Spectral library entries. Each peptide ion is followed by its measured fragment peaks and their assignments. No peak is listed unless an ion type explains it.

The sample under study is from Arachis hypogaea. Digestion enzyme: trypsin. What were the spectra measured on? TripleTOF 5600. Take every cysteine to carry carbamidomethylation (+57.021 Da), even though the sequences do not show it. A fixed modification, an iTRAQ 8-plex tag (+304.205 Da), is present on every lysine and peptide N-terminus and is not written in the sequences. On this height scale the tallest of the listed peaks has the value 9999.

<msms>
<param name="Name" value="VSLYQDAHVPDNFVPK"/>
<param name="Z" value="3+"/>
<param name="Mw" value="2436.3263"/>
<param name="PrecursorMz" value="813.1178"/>
<mz_array>110.073 136.076 213.084 305.212 404.277 451.313 473.297 474.197 491.313 548.367 576.401 586.385 604.392 767.462 895.502 1010.552 1081.575 1120.621 1190.638 1218.636</mz_array>
<intensity_array>6235 1429 580 2253 3161 1517 778 1340 2610 9999 644 957 2427 1933 579 5082 6362 1672 1203 590</intensity_array>
<annotation>"H immonium" "Y immonium" "internal PD" "whole tag" "b1" "y1" "b2-H2O" "internal PDNF" "b2" "y2" "a3" "b3-H2O" "b3" "b4" "b5" "b6" "b7" "y7" "a8" "b8"</annotation>
</msms>
How sure: 99%

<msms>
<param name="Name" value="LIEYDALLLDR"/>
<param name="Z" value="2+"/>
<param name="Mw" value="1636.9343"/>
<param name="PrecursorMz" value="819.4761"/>
<mz_array>175.119 390.302 418.295 531.389 660.415 700.443 815.466 938.506 978.525 1009.565 1107.555 1122.614 1220.647 1637.929</mz_array>
<intensity_array>1036 213 1859 353 241 590 198 405 336 184 265 201 1279 9999</intensity_array>
<annotation>"y1" "a1" "b1" "b2" "b3" "y6" "y7" "b5" "y8" "b6" "y9" "b7" "y10" "precursor"</annotation>
</msms>
How sure: 99%